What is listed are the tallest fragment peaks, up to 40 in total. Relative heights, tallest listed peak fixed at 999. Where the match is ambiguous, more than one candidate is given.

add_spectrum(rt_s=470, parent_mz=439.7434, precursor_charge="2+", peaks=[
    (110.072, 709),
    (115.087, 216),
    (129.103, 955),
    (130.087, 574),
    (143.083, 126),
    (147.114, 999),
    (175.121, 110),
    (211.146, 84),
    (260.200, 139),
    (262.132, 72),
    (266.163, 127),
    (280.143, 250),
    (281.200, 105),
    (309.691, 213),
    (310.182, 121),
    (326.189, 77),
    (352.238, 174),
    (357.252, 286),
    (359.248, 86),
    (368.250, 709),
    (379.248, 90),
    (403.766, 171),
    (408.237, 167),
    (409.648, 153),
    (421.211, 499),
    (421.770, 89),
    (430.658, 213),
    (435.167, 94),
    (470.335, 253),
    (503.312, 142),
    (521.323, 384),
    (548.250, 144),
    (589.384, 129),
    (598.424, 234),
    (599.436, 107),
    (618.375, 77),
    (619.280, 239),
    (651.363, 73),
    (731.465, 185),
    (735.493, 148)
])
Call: DFREAIK (less likely, 35%) / [-17.0265]-QGEHLALK (less likely, 25%)
More than one peptide fits the precursor and some of the fragments.
Precursor neutral mass: 877.472 Da
Peak annotations, taking the likeliest candidate:
m/z 147.11: y1 +K
m/z 260.20: y2 +I
m/z 548.25: b4
m/z 619.28: b5 +A
m/z 129.10: y1-18
m/z 130.09: y1-17

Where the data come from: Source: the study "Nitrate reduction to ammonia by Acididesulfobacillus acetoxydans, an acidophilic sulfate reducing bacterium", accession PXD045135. Sample origin: Acididesulfobacillus acetoxydans. Conditions of this sample: strain: DSM 29876; material: cells; medium: anoxic basal medium with glycerol and yeast extract; time: mid-exponential phase; treatment: nitrate as electron acceptor (20 mM nitrate). The sample was digested using trypsin. The instrument was Orbitrap Exploris 480, and the fragmentation method was HCD.